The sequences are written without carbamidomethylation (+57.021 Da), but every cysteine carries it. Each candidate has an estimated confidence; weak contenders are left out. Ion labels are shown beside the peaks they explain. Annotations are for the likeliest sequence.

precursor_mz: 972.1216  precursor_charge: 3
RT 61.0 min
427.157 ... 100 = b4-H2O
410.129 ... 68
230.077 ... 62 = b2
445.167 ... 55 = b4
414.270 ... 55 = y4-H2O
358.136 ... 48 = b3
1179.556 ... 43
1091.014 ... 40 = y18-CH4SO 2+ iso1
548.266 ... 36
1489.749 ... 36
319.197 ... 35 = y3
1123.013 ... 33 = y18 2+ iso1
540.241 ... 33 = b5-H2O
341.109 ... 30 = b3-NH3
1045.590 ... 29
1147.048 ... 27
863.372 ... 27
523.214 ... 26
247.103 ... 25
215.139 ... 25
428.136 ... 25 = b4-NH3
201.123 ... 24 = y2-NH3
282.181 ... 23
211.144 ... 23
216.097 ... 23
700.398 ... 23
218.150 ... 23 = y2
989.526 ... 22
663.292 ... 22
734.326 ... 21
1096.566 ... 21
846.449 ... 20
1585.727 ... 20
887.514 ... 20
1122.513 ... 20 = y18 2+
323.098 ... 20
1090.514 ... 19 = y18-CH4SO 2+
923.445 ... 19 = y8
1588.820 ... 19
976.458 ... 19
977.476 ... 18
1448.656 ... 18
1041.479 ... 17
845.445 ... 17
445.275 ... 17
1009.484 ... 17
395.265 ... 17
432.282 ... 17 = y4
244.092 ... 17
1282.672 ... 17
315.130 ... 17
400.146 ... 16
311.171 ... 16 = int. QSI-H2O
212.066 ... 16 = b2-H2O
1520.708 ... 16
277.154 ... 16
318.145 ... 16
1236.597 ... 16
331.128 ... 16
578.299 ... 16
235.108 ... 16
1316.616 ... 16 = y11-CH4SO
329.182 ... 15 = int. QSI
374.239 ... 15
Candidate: DNQSIIYATFLHMFM(+15.99)YNTEM(+15.99)LTAK [about even, 60%]; or DNQSIIYATFLHM(+15.99)FMYNTEM(+15.99)LTAK [less likely, 25%]
Protein: DUF1911 domain-containing protein (Cthe_1196, A3DEP9) | Precursor neutral mass: 2913.343 Da

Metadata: The proteins had been digested by trypsin. The fragmentation method was HCD, and the measurements were made on Q Exactive.